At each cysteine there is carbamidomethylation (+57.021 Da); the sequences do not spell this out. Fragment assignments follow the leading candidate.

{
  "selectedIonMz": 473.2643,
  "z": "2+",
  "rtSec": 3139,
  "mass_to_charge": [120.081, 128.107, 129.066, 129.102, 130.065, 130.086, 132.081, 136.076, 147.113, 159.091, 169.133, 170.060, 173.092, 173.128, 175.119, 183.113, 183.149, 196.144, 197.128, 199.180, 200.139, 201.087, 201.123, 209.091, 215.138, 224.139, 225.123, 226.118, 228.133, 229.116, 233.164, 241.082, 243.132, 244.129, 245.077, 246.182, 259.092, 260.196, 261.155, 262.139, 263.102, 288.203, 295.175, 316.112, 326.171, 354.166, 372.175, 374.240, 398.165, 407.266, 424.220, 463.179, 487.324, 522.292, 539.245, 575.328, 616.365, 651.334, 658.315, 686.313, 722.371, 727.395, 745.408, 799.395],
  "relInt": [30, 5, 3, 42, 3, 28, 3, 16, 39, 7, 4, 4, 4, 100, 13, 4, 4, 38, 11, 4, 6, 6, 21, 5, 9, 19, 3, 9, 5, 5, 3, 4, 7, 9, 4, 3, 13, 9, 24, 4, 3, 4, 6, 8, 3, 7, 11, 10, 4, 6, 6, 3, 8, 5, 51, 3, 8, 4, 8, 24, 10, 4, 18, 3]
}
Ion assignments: 129.102 (y1-H2O), 130.086 (y1-NH3), 147.113 (y1), 173.128 (a2), 183.113 (b2-H2O), 201.123 (b2), 244.129 (y2-NH3), 261.155 (y2), 354.166 (int LEE-H2O), 372.175 (int LEE), 374.240 (y3), 487.324 (y4), 616.365 (y5), 727.395 (y6-H2O), 745.408 (y6)
Sequence: SLEELLNK (0.98)
Mods: none
Molecular formula: C41H72N10O15
Matched intensity: 45%
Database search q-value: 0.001
From protein: Exocyst complex component 2 (Exoc2, Q9D4H1)
Residues: 895-902
Measured neutral mass: 944.514 Da

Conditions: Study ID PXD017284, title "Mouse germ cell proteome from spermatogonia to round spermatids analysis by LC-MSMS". Taxonomy: Mus musculus. Experimental condition: material: male germ cells; time: round spermatids; fraction: fraction 1. Proteins were cut into peptides with trypsin. Run on Q Exactive HF, fragmented with HCD.